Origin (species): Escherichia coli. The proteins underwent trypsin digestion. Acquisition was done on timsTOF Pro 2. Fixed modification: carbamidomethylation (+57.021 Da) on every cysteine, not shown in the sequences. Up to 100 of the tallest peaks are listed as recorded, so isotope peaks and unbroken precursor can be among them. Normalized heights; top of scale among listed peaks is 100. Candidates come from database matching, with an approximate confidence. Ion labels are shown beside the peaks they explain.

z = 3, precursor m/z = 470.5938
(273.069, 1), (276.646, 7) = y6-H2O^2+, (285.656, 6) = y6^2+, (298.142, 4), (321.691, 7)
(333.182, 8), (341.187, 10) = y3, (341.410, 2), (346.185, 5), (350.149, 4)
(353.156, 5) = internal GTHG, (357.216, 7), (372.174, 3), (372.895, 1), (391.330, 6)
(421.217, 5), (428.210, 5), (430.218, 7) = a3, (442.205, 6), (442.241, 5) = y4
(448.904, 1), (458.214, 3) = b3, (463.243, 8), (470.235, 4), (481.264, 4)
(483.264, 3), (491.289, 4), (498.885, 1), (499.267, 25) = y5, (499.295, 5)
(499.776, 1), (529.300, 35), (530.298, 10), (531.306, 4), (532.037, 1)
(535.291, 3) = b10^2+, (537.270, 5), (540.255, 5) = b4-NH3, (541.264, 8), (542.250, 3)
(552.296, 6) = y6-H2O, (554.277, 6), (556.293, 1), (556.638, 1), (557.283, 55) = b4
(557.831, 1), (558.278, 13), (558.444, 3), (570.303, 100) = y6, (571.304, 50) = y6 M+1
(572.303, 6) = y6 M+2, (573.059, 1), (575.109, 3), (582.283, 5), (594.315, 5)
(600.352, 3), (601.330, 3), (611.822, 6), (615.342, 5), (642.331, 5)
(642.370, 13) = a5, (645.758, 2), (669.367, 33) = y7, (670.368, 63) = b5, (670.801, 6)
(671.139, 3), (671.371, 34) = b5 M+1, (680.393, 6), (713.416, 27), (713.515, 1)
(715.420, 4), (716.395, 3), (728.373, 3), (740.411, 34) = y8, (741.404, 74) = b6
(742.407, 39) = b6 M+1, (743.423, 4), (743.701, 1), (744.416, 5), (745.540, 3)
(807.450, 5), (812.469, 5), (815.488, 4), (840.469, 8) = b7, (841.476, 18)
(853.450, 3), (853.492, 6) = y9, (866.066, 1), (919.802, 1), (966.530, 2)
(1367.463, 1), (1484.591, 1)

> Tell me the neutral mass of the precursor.
The neutral mass is 1408.760 Da, from (m/z − 1.00728) × 3.

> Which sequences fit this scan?
DRWVLAVAGTHGK
Conf.: very high

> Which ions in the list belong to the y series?
y3, y4, y5, y6, y7, y8 and y9.